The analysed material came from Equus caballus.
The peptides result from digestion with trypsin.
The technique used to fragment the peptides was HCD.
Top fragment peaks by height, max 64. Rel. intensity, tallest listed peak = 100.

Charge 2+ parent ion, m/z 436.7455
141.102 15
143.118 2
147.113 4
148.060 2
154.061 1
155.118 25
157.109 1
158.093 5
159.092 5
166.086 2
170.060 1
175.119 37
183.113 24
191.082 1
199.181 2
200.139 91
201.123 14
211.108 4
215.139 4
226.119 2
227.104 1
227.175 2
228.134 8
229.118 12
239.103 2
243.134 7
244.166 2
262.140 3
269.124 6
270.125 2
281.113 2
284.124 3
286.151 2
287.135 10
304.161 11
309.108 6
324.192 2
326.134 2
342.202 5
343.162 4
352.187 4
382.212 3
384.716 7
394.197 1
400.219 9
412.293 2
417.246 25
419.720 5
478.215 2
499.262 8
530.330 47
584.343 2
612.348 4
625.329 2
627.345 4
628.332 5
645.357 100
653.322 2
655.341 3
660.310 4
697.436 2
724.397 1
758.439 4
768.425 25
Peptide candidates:
* NIDILER (prob. 99%)
Mods: none
Chemical formula: C37H65N11O13
Monoisotopic mass: 871.4763 Da
Mass error: +0.1 ppm
Bonds covered: 6 of 6
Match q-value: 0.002
Observed mass: 871.476 Da
Residues whose order the peaks leave open: none
Matched peaks:
| m/z | ion |
|---|---|
| 157.11 | y1-H2O+ |
| 158.09 | y1-NH3+ |
| 175.12 | y1+ |
| 199.18 | int. IL-CO |
| 200.14 | a2+ |
| 201.12 | int. ID-CO |
| 211.11 | b2-NH3+ |
| 215.14 | int. LE-CO |
| 227.18 | int. IL |
| 228.13 | b2+ |
| 229.12 | int. ID |
| 243.13 | int. LE |
| 286.15 | y2-H2O+ |
| 287.14 | y2-NH3+ |
| 304.16 | y2+ |
| 326.13 | b3-NH3+ |
| 342.20 | int. IDI |
| 343.16 | b3+ |
| 400.22 | y3-NH3+ |
| 417.25 | y3+ |
| 530.33 | y4+ |
| 627.35 | y5-H2O+ |
| 628.33 | y5-NH3+ |
| 645.36 | y5+ |
| 758.44 | y6+ |